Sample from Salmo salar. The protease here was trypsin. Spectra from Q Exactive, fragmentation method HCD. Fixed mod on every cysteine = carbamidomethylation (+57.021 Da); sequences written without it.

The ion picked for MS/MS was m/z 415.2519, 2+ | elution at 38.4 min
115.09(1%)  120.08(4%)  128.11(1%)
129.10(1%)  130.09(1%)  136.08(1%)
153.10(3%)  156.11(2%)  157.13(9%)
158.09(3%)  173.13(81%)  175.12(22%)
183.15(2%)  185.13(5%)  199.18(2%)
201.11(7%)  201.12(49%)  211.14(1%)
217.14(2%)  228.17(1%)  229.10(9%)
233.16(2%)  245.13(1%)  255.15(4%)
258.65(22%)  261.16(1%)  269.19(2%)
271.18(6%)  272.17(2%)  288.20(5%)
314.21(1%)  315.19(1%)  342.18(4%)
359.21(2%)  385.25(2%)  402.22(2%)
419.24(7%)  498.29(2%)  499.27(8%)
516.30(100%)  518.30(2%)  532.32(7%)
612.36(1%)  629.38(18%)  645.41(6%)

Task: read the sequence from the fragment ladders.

The precursor ion (m/z 415.2519, charge 2+) has a neutral mass of 828.489 Da.

y ions: C-terminus first, starting mass water plus a proton (19.018):
y1 175.12: +156.10 = R
y2 288.20: +113.08 = L/I
y3 419.24: +131.04 = M
y4 516.30: +97.06 = P
y5 629.38: +113.08 = L/I
How far from the last y ion to MH+? 200.12 = a gap that fits L/I + S, or T + V (order open)

Start at 1.007 (a proton) and follow the b series from the N-terminus:
b2 201.12: +200.11 = a gap that fits L/I + S, or T + V (order open)
b3 314.21: +113.09 = L/I

Sequence with mass gaps: [200.11]LPMLR. L stands for leucine or isoleucine, which have the same mass.

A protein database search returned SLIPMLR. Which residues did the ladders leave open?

200.11: SL, 200.116 by calculation
Calculated mass 828.489 Da; observed 828.489 Da.

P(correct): 0.99
Fragment ions: y1-NH3 at 158.09 | a2 at 173.13 | y1 at 175.12 | int(IP-CO) at 183.15 | int(PM-CO) at 201.11 | b2 at 201.12 | int(IP) at 211.14 | int(ML-CO) at 217.14 | int(PM) at 229.10 | int(ML) at 245.13 | y4++ at 258.65 | y2-NH3 at 271.18 | y2 at 288.20 | b3 at 314.21 | y5++ at 315.19 | int(IPM) at 342.18 | y3-NH3 at 402.22 | y3 at 419.24 | y4-H2O at 498.29 | y4-NH3 at 499.27 | y4 at 516.30 | y5-NH3 at 612.36 | y5 at 629.38